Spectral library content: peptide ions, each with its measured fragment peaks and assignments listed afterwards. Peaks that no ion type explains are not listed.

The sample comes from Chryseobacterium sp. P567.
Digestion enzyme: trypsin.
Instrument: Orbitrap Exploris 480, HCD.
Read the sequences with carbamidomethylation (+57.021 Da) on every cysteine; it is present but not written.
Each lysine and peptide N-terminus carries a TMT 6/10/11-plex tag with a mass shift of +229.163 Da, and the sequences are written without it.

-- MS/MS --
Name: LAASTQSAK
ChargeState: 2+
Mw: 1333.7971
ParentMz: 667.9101
230.170;100.0 tag ion
315.260;14.3 a1
343.254;31.0 b1
376.275;31.0 y1
414.292;28.9 b2
447.313;7.9 y2
457.331;6.5 a3
485.329;18.9 b3
534.346;20.6 y3
572.358;7.9 b4
658.902;8.8 parent-H2O(2+)
662.401;7.3 y4
763.450;10.7 y5
801.469;11.5 b6
850.483;17.8 y6
888.501;10.3 b7
921.520;13.1 y7
959.539;7.2 b8
992.555;35.1 y8
P(correct): 0.90